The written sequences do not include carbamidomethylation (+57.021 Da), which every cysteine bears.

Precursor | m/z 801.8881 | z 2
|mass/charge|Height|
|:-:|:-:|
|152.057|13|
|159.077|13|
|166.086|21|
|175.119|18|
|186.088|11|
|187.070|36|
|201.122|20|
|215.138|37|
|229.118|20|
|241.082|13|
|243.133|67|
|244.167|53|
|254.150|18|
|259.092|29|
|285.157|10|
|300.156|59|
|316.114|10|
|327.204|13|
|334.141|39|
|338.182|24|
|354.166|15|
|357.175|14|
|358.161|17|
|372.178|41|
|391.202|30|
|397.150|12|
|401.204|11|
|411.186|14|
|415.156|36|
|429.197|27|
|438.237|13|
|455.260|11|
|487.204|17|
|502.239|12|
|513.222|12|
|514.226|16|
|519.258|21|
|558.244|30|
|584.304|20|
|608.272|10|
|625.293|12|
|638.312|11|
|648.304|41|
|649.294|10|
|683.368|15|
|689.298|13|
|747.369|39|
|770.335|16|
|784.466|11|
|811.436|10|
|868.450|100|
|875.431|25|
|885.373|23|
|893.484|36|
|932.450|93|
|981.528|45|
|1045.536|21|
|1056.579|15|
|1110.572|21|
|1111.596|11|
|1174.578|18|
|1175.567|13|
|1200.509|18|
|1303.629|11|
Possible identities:
* ADLEELGQVEQM(ox)PK 99%
Molecular formula: C67H111N17O26S
Mass error: +0.6 ppm
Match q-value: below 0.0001
Source protein: Translation initiation factor IF-3 (infC, Q1LP79)
Taxon: Cupriavidus metallidurans
Neutral mass: 1601.762 Da
Labelled peaks: a2 159.077, b2 187.070, y2 244.167, internal GQV 285.157, b3 300.156, y3-CH4SO 327.204, internal LEE-H2O 354.166, internal QVE 357.175, internal DLE 358.161, internal LEE 372.178, y3 391.202, a4 401.204, b4-H2O 411.186, b4 429.197, y4-CH4SO 455.260, internal DLEE 487.204, y4-NH3 502.239, y4 519.258, b5 558.244, y5-CH4SO 584.304, y5 648.304, y6-CH4SO 683.368, y6 747.369, y7-CH4SO 811.436, y8-CH4SO 868.450, y7 875.431, y8 932.450, y9 1045.536, y10-CH4SO 1110.572, y10 1174.578, y11 1303.629

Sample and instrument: Source species: Cupriavidus metallidurans CH34. Recorded for this sample: medium: Tris-buffered mineral salt medium with sodium gluconate. The proteins were cleaved with trypsin. Instrument used: Orbitrap Exploris 480. Fragmentation used: HCD.